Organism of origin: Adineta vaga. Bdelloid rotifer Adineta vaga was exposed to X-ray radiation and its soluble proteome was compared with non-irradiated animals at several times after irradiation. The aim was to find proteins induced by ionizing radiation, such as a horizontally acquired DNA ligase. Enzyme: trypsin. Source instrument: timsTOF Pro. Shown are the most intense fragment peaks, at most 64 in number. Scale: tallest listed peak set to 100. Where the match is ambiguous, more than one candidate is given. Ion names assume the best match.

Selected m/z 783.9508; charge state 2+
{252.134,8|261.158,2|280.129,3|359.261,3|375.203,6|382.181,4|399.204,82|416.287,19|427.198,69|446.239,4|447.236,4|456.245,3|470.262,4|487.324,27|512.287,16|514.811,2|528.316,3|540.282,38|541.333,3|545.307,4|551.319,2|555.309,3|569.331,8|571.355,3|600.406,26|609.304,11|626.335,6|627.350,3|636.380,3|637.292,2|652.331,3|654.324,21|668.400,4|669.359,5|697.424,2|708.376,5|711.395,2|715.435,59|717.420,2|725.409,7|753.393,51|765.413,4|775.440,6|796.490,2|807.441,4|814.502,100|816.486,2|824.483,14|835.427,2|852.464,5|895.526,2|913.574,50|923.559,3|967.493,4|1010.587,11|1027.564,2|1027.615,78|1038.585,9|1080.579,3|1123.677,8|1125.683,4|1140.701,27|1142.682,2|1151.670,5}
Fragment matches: 359.261 (y3 +LVK); 416.287 (y4 +G); 487.324 (y5 +A); 600.406 (y6 +I); 715.435 (y7 +D); 814.502 (y8 +V); 913.574 (y9 +V); 1027.615 (y10 +N); 1140.701 (y11 +L); 280.129 (b3 +(pyro)-QPA); 427.198 (b4 +F); 540.282 (b5 +L); 654.324 (b6 +N); 753.393 (b7 +V); 852.464 (b8 +V); 967.493 (b9 +D); 1080.579 (b10 +I); 697.424 (y7-H2O); 796.490 (y8-H2O); 1010.587 (y10-NH3); 1123.677 (y11-NH3); 637.292 (b6-NH3); 252.134 (a3); 399.204 (a4); 512.287 (a5); 775.440 (parent-NH3^2+); 261.158 (int(FL)); 375.203 (int(FLN)); 446.239 (int(AFLN))
Assignment: (pyro)-QPAFLNVVDIAGLVK (confidence 99%)
Modified residues: cyclisation to pyroglutamate on the N-terminus; Chemical formula: C74H119N17O20; Precursor mass error: +3.4 ppm; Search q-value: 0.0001; Residues whose order the peaks leave open: Q1-A3, L13-K15